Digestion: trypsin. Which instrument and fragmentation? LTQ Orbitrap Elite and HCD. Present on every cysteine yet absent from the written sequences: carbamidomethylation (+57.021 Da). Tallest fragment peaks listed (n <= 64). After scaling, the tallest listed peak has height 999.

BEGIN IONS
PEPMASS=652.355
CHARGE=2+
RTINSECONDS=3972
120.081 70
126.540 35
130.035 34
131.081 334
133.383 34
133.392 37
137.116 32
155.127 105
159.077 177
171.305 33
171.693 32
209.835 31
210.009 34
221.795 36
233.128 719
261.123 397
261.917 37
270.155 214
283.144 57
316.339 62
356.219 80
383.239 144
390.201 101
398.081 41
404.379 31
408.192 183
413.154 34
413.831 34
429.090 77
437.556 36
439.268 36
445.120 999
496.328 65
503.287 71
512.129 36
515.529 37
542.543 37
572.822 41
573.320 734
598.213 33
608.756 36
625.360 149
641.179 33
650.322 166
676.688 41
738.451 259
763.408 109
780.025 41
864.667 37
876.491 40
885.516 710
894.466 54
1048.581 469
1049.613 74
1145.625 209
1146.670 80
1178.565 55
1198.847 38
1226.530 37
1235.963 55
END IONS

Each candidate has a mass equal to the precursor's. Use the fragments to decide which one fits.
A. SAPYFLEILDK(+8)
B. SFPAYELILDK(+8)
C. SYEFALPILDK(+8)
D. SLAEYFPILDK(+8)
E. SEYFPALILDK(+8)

It is A, SAPYFLEILDK(+8). Matched fragment ions of the b and y series: 11 for A, 5 for B, 4 for C, 4 for D and 4 for E.

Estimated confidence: near certain, 99%
Annotated peaks:
y1	155.13
y2	270.16
y3	383.24
y4	496.33
y5	625.36
y6	738.45
y7	885.52
y8	1048.58
y9	1145.63
y9++	573.32
b2	159.08
y1-H2O	137.12
a2	131.08
internal-PY-CO	233.13
internal-PY	261.12
internal-LEI	356.22
internal-FLE	390.20
internal-PYF	408.19
internal-FLEI	503.29
internal-PYFLE	650.32
internal-PYFLEI	763.41
imm(F)	120.08